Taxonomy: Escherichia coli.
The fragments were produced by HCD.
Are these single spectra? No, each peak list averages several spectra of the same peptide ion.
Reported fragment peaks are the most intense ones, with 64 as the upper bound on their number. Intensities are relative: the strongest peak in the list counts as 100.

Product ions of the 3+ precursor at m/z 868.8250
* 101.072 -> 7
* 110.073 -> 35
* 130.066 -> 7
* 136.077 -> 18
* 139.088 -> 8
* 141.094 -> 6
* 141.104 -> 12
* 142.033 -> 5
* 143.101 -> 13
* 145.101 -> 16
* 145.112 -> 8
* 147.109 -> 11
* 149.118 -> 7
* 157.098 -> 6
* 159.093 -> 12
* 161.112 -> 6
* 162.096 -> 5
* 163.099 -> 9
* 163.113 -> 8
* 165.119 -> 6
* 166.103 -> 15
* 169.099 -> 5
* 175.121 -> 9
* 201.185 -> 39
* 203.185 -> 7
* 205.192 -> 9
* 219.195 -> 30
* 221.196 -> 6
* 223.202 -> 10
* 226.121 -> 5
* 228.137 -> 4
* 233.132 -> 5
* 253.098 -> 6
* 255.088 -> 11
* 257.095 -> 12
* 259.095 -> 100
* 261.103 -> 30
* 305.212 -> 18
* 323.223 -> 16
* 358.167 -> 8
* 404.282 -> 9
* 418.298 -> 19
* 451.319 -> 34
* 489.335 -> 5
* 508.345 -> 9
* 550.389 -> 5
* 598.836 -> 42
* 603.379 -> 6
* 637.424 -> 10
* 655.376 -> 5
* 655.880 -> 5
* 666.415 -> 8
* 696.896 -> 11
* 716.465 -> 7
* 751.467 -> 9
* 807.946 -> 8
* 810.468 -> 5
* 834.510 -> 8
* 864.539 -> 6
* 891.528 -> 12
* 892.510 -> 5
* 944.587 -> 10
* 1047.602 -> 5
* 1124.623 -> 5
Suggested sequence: (+304.21)-IANILDHDITFGVGPAGTGK(+304.21)
Match probability: 99%
Next best: none in contention
Mods: an iTRAQ 8-plex tag on the N-terminus and an iTRAQ 8-plex tag on K20; Calculated monoisotopic mass: 2603.4533 Da; Intensity explained: 31%; Organism: Escherichia coli; Order taken from the database: L5-D6, H7-D8, T10-F11, P15-A16, G17-T18
Explained peaks: 451.32: y1 +K(+304.21); 508.35: y2 +G; 666.42: y4 +GT; 834.51: y6 +PA; 891.53: y7 +G; 1047.60: y9 +GV; 418.30: b1 +(+304.21)-I; 489.34: b2 +A; 603.38: b3 +N; 716.47: b4 +I; 944.59: b6 +LD; 598.84: b8²⁺ +HD; 655.38: b9²⁺ +I; 807.95: b12²⁺ +TFG; 696.90: b10-H2O²⁺; 226.12: int GPA; 110.07: immonium H; 305.21: cleaved tag; 655.88: b9²⁺ isotope